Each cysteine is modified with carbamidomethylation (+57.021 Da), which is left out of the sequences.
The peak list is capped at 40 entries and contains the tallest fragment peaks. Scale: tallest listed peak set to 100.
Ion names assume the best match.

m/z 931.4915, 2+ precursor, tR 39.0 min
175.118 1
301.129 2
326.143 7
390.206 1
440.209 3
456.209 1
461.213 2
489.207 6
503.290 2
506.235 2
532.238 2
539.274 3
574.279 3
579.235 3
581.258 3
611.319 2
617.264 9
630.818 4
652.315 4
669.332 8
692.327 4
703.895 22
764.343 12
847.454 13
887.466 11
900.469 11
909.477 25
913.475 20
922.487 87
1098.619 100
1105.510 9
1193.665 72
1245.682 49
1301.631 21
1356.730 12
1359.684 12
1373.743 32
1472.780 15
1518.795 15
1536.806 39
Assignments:
m/z 175.118: y1+
m/z 390.206: y4+
m/z 456.209: b5+
m/z 503.290: y5+
m/z 574.279: b11++
m/z 630.818: b12++
m/z 652.315: b7-NH3+
m/z 669.332: b7+
m/z 703.895: y13++
m/z 847.454: y16++
m/z 887.466: y17-NH3++
m/z 922.487: precursor-H2O++
m/z 1193.665: y11+
m/z 1359.684: b13+
m/z 1472.780: b14+
m/z 1518.795: y14-NH3+
Assignment: APGTEGRPFAYLVLTGGR (strong)
Molecular formula: C84H132N24O24
Precursor mass error: -8.7 ppm
Bonds covered: 8 of 17
Observed mass: 1860.968 Da

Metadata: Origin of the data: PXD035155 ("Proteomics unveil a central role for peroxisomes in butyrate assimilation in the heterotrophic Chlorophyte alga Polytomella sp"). The analysed material came from Polytomella sp. SAG 198.80. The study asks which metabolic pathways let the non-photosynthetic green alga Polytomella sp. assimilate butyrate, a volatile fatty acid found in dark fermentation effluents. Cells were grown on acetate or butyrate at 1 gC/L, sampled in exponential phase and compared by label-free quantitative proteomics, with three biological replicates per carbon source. Conditions of this sample: strain: SAG 198.80; material: cells; medium: HAP medium with acetate (1 gC/L); time: exponential growth phase. Protease for the digest: trypsin. Acquired on Q Exactive HF.